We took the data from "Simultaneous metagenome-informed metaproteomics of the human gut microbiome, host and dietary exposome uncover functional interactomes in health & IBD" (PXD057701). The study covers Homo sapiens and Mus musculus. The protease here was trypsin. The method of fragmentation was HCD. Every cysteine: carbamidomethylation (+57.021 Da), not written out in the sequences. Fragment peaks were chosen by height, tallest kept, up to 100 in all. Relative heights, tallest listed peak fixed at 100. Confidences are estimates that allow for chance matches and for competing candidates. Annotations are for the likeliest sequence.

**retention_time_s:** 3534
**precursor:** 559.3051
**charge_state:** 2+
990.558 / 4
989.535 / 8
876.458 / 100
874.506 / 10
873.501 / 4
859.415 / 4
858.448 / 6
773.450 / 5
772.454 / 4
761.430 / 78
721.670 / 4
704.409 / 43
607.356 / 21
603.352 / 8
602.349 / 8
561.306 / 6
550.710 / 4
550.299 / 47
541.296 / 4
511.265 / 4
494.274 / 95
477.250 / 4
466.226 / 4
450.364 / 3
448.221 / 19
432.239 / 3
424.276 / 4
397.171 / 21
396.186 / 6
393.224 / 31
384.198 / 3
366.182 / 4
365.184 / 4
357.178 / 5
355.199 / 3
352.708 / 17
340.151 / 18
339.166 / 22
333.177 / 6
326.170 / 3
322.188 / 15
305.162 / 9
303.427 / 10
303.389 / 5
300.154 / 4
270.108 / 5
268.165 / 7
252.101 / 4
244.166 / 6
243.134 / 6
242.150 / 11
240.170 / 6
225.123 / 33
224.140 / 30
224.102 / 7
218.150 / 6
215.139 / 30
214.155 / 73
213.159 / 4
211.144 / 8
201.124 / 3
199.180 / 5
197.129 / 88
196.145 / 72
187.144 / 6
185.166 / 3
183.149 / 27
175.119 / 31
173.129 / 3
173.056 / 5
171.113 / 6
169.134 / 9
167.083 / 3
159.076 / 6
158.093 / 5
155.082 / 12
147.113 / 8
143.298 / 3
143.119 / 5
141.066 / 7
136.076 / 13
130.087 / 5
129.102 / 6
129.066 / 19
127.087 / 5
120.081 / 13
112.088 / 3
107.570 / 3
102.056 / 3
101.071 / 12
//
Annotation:
175.119  y(1) +R
322.188  y(2) +F
393.224  y(3) +A
494.274  y(4) +T
607.356  y(5) +I
704.409  y(6) +P
352.708  y(6)++
761.430  y(7) +G
876.458  y(8) +D
989.535  y(9) +L
242.150  b(2) +QL
357.178  b(3) +D
158.093  y(1)-NH3
305.162  y(2)-NH3
477.250  y(4)-NH3
858.448  y(8)-H2O
224.140  b(2)-H2O
225.123  b(2)-NH3
339.166  b(3)-H2O
340.151  b(3)-NH3
396.186  b(4)-H2O
397.171  b(4)-NH3
101.071  a(1)
214.155  a(2)
550.299  precursor-H2O++
127.087  GP-CO internal
155.082  GP internal
173.056  DG internal
183.149  PI-CO internal
187.144  IT-CO internal
197.129  IT-H2O internal
211.144  PI internal
215.139  IT internal
268.165  GPI internal
270.108  DGP internal
112.088  immonium R-NH3
120.081  immonium F
Possible identities:
  QLDGPITAFR (prob. 99%)
Elemental formula: C50H80N14O15
Mass error: +2.6 ppm
Cleavages seen: 9 of 9
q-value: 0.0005
Protein's organism: Mus musculus
Observed mass: 1116.596 Da
Termini: one end was not made by the enzyme